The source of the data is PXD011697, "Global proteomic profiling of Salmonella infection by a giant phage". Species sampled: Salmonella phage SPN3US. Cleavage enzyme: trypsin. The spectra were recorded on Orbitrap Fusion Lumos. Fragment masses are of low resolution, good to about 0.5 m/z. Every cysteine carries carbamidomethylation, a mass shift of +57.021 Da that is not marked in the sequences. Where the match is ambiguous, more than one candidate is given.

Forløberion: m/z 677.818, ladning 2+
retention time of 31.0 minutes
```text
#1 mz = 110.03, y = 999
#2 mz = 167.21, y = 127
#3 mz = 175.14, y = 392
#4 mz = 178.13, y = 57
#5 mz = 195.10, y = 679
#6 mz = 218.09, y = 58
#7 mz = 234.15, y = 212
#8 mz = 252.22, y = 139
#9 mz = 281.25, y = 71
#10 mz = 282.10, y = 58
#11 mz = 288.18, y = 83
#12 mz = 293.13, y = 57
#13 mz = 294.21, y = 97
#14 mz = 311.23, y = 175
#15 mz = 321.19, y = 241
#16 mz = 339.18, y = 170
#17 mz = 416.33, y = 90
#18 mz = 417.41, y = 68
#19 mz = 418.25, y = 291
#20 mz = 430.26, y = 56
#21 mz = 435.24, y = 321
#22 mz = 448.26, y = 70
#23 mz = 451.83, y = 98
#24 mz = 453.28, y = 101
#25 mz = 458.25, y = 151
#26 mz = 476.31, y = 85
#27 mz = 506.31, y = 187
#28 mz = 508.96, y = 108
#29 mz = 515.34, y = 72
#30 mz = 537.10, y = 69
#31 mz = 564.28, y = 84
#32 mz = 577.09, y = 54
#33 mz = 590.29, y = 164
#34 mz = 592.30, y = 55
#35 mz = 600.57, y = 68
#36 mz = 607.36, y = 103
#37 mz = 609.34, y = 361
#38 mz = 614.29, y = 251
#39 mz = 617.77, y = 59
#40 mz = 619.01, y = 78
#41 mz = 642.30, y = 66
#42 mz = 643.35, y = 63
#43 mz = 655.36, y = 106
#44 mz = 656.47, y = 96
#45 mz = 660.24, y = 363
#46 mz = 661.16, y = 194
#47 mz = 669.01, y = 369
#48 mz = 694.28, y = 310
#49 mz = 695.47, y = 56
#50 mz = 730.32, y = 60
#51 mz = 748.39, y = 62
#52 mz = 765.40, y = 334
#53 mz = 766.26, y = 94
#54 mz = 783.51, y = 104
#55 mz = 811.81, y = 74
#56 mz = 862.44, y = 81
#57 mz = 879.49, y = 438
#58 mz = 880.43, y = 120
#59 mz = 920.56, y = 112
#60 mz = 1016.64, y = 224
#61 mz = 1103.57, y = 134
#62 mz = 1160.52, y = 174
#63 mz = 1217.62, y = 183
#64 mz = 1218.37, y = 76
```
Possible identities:
#1 HGGSHNASTAPYR 99%
Chemical formula: C56H83N21O19
Matched intensity: 64%
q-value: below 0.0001
Residues whose order the peaks leave open: P11-Y12
Ion assignments: a2 167.21; y1 175.14; b2-NH3 178.13; b2 195.10; b3-H2O 234.15; b3 252.22; a4 311.23; b4-H2O or y2-NH3 321.19; b4 339.18; y3-NH3 418.25; y3 435.24; a5 448.26; b5-H2O 458.25; b5 476.31; y4 506.31; y9^2 508.96; b6 590.29; y5 607.36; y12^2 609.34; prec-H2O^2 669.01; y6 694.28; y6+i 695.47; b8-H2O 730.32; y7 765.40; y7+i 766.26; y8-NH3 862.44; y8 879.49; y8+i 880.43; b10 920.56; y9 1016.64; y10 1103.57; y11 1160.52; y12 1217.62